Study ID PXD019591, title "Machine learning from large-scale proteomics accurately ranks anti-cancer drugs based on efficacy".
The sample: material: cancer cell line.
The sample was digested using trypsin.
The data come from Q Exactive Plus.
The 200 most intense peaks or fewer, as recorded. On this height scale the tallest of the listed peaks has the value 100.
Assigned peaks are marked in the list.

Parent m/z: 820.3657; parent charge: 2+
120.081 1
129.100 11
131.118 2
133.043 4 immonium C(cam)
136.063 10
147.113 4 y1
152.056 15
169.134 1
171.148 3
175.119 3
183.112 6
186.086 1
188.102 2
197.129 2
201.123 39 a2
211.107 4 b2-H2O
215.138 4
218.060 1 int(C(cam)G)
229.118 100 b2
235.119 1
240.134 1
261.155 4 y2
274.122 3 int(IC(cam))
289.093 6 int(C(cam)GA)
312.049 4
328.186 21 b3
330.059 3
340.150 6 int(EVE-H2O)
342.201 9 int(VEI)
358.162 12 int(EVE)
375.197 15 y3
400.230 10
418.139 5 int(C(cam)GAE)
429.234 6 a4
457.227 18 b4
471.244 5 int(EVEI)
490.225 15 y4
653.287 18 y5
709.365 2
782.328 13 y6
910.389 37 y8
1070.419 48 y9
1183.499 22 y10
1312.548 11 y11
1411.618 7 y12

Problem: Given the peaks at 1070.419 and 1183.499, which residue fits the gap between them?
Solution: Delta = 113.080; match: leucine or isoleucine (L/I) (residue mass 113.084).

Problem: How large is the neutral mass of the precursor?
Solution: Result 1638.717 Da; calc: (m/z − 1.00728) × 2.

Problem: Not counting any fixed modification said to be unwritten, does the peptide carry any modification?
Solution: Yes. On the peptide: carbamidomethylation on C6.

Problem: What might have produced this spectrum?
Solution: VEVEIC(cam)GAEYDNNK (99%)

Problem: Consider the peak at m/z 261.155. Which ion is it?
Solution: At m/z 261.155: y2, corresponding to the last 2 residues (NK), charge 1+.

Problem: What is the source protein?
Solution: 1-phosphatidylinositol 4,5-bisphosphate phosphodiesterase gamma-2 (PLCG2, P16885), residues 1085 to 1098.